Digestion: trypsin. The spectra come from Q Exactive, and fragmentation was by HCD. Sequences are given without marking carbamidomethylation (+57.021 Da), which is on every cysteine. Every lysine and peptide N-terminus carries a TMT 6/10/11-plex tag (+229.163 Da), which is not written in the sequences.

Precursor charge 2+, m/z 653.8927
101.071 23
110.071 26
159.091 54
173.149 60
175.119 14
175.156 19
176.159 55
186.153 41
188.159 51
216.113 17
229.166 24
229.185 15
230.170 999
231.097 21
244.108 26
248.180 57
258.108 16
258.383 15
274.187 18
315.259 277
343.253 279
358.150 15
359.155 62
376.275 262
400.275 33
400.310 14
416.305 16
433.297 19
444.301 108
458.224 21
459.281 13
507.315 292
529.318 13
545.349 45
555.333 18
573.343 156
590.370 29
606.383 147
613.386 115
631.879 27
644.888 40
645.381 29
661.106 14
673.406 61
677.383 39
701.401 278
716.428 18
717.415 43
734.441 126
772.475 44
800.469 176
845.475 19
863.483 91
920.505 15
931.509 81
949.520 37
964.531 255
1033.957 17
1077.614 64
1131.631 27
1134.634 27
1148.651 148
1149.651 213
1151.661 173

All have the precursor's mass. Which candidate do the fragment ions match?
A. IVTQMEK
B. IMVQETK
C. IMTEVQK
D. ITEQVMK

D
A count of matched b and y ions gives 4 for A, 4 for B, 4 for C and 12 for D.

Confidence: very high
Explained peaks: 376.275 = y1; 507.315 = y2; 606.383 = y3; 734.441 = y4; 863.483 = y5; 964.531 = y6; 343.253 = b1; 444.301 = b2; 573.343 = b3; 701.401 = b4; 800.469 = b5; 931.509 = b6; 716.428 = y4-H2O; 717.415 = y4-NH3; 845.475 = y5-H2O; 555.333 = b3-H2O; 315.259 = a1; 416.305 = a2; 545.349 = a3; 673.406 = a4; 772.475 = a5; 644.888 = p-H2O++; 645.381 = p-NH3++; 231.097 = internal TE; 258.108 = internal EQ; 359.155 = internal TEQ; 458.224 = internal TEQV; 101.071 = immonium Q; 230.170 = intact tag